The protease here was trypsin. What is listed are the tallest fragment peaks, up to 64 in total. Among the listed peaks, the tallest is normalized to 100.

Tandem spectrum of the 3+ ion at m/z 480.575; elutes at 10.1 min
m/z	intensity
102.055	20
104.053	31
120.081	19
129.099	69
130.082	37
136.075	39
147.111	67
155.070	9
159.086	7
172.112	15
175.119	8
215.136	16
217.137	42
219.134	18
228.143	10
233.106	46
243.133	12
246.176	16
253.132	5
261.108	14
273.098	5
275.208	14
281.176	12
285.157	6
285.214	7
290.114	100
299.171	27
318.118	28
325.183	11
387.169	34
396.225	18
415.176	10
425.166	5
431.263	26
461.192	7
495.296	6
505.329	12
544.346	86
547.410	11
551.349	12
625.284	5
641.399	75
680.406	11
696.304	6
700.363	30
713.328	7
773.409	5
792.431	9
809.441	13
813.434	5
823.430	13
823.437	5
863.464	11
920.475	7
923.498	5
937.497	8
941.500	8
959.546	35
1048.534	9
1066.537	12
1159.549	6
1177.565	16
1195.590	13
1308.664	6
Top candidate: MLEEQEEYIKK, almost certain
Modified residues: none
Chemical formula: C63H102N14O22S
Cleavages seen: 9 of 10
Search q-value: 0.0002
Observed mass: 1438.703 Da
Residues the ladder does not order: Y8-I9
Fragment annotation:
mz,ion
147.111,y1
275.208,y2
551.349,y4
680.406,y5
809.441,y6
937.497,y7
1066.537,y8
1195.590,y9
1308.664,y10
396.225,y6-H2O++
920.475,y7-NH3
1048.534,y8-H2O
1177.565,y9-H2O
217.137,a2
102.055,imm E
104.053,imm M
136.075,imm Y